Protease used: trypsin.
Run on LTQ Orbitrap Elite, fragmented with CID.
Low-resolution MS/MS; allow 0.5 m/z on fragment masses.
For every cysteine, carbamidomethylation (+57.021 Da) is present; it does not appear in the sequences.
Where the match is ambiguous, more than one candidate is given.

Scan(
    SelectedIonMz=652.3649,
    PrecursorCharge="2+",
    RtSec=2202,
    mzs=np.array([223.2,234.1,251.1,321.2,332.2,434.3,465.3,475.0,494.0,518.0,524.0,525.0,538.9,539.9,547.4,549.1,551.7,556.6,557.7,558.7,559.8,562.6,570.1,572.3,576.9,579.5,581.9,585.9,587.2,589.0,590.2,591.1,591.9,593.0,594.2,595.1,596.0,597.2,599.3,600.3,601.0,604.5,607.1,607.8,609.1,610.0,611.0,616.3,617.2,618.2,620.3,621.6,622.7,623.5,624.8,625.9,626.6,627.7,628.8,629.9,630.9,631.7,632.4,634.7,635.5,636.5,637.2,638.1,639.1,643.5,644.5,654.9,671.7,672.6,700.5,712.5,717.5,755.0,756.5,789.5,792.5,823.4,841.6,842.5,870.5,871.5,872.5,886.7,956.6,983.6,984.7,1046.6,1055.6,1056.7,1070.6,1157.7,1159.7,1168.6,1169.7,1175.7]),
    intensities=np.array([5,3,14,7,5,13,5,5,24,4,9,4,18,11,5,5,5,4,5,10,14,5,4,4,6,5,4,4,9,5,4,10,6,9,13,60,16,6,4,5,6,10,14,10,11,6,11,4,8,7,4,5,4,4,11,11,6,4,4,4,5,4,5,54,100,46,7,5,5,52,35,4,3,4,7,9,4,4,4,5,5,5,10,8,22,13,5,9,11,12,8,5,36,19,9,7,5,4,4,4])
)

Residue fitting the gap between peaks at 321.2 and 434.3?
That is a gap of 113.1, so it matches leucine or isoleucine (L/I) (residue mass 113.1).

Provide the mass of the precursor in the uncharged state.
(m/z − 1.00728) × 2 = 1302.715 Da.

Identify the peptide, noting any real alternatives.
1. DSDRILGILSSK, probability 99%

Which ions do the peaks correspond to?
y2: 234.1
y3: 321.2
y4: 434.3
y9++: 494.0
y5: 547.4
b5: 587.2
y11++: 595.1
y6: 604.5
p-H2O++: 643.5
y7: 717.5
b8: 870.5
b8 M+1: 871.5
b9: 983.6
b9 M+1: 984.7
b10: 1070.6
b11: 1157.7